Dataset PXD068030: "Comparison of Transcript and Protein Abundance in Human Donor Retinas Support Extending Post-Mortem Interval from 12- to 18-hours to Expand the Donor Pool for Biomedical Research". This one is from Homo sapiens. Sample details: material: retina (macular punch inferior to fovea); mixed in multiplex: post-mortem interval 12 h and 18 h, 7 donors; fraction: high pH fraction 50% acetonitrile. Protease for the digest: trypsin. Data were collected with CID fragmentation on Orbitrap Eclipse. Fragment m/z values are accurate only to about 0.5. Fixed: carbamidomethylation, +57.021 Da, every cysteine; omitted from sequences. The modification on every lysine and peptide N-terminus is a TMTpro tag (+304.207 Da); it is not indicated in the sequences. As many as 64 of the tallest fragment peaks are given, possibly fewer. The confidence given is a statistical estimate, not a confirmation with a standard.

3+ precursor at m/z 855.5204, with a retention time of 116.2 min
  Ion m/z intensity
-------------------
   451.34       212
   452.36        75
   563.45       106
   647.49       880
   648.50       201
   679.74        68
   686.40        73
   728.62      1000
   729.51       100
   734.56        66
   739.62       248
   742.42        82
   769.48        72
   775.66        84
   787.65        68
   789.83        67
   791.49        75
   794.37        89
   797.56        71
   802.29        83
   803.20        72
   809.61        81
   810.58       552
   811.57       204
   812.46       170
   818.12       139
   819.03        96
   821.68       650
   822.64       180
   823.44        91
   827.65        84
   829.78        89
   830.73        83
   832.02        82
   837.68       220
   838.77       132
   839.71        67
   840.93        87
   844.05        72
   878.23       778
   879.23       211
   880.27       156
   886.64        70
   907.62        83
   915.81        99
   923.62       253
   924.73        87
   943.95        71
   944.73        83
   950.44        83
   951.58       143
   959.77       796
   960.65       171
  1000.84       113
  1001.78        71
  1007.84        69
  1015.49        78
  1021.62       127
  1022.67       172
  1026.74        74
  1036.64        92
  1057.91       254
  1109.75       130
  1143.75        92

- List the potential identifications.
  LLQQVGTVAQLWIYPVK - very strong

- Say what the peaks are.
  451.34 = y1, 452.36 = y1 13C, 563.45 = b8-H2O++, 647.49 = y3, 648.50 = y3 13C, 728.62 = b11++, 769.48 = b4-H2O, 787.65 = b4, 810.58 = y4, 821.68 = b12++, 878.23 = b13++, 886.64 = b5, 923.62 = y5, 924.73 = y5 13C, 959.77 = b14++, 1026.74 = b7-H2O, 1057.91 = b16++, 1109.75 = y6, 1143.75 = b8

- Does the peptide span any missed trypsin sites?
  No missed sites.